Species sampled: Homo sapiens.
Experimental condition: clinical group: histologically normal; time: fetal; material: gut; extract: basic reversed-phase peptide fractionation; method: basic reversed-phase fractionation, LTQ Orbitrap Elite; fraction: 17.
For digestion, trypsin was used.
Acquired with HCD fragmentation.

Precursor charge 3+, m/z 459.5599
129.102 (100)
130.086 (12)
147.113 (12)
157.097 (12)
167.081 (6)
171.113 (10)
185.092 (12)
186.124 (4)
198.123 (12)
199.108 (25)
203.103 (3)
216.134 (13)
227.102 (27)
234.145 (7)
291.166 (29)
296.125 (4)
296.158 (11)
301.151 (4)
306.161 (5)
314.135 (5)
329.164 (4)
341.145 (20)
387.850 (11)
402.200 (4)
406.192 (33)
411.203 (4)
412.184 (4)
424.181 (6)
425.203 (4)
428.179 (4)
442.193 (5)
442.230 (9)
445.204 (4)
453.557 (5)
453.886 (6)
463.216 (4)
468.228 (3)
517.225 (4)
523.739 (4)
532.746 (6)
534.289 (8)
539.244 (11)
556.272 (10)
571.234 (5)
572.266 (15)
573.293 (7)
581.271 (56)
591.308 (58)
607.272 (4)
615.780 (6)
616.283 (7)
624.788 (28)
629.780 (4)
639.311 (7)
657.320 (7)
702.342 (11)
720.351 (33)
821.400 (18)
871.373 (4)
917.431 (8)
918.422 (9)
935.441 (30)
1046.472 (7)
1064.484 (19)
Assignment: KSPENTEGKDGSK, 99%
Formula: C55H93N17O24; Explained intensity: 94%; Bond coverage: 12 of 12; Precursor neutral mass: 1375.658 Da; Residues the ladder does not order: none
Ions assigned:
129.102 → y1-H2O
130.086 → y1-NH3
147.113 → y1
157.097 → b3 2+
167.081 → internal SP-H2O
185.092 → internal SP
186.124 → internal GK
198.123 → b2-H2O
199.108 → b2-NH3
216.134 → b2
227.102 → internal PE
234.145 → y2
291.166 → y3
296.125 → internal SPE-H2O
296.158 → y6 2+
301.151 → internal GKD
314.135 → internal SPE
329.164 → b6 2+
341.145 → internal PEN
387.850 → y11 3+
402.200 → y8-H2O 2+
406.192 → y4
411.203 → y8 2+
425.203 → b4-NH3
428.179 → internal SPEN
442.193 → internal PENT
442.230 → b4
453.557 → precursor-H2O 3+
453.886 → precursor-NH3 3+
468.228 → y9 2+
523.739 → y10-H2O 2+
532.746 → y10 2+
534.289 → y5
539.244 → b5-NH3
556.272 → b5
571.234 → internal PENTE
572.266 → b11 2+
573.293 → y6-H2O
581.271 → y11 2+
591.308 → y6
607.272 → b12-NH3 2+
615.780 → b12 2+
616.283 → b12 2+ 13C
624.788 → y12 2+
639.311 → b6-H2O
657.320 → b6
702.342 → y7-H2O
720.351 → y7
821.400 → y8
917.431 → y9-H2O
918.422 → y9-NH3
935.441 → y9
1046.472 → y10-H2O
1064.484 → y10